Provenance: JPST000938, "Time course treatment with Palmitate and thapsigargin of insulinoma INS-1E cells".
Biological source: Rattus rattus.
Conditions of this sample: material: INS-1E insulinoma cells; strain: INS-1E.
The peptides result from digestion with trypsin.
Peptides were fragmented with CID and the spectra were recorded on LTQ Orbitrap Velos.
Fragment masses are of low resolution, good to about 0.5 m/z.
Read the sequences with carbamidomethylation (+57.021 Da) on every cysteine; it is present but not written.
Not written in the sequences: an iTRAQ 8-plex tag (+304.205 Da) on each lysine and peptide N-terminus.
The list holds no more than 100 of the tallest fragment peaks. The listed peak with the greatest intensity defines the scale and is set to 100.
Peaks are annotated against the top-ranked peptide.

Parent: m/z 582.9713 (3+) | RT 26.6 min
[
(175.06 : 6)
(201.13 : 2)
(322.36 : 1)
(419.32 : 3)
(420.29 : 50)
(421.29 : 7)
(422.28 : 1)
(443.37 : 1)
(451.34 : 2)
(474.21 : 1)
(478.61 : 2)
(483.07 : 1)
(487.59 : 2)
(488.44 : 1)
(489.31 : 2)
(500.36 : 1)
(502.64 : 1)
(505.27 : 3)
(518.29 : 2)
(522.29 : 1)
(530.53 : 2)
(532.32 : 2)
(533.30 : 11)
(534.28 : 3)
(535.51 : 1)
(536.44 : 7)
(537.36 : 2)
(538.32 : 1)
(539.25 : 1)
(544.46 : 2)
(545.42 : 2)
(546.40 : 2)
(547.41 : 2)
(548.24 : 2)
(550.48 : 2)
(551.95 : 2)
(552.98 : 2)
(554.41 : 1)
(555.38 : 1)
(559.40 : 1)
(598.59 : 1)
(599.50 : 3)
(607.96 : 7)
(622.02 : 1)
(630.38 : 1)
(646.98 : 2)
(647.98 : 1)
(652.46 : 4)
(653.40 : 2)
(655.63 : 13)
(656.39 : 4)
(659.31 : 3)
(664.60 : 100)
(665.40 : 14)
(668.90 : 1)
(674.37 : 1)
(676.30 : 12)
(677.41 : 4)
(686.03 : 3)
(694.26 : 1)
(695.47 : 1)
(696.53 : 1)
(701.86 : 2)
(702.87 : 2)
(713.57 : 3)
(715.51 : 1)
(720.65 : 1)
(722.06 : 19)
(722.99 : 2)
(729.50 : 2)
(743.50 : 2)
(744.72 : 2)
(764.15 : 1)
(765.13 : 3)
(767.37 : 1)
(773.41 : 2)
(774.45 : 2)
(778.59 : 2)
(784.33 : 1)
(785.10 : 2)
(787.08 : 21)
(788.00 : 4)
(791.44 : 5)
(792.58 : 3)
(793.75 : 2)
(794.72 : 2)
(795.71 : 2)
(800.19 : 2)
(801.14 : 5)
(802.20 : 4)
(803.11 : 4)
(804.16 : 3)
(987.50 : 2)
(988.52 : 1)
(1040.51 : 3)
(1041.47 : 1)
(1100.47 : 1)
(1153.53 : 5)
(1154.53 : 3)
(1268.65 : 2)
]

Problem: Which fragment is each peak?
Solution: y1 +R 175.06, y4 +QSD 505.27, y6 +NG 676.30, y7 +D 791.44, y11(2+) 607.96, y12(2+) +L 664.60, b1 +D 420.29, b2 +L 533.30, b4 +PL 743.50, b7(2+) +GRD 536.44, b10(2+) +NGQ 686.03, b12(2+) +SD 787.08, y6-17 659.31, y12-18(2+) 655.63, b1 iso1 421.29, b2 iso1 534.28, y6 iso1 677.41

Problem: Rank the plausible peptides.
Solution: DLPLGRDNGQSDR 99%

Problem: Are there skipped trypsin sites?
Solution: Total missed: 1 (after R6).

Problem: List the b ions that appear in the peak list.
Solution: b1, b2, b4, b7, b10 and b12.

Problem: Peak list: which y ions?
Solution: y1, y4, y6, y7, y11 and y12.

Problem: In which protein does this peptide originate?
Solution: Dihydropyrimidinase-related protein 1 (Crmp1, A0A8I6A2Y7, Rattus norvegicus), residues 118 to 130.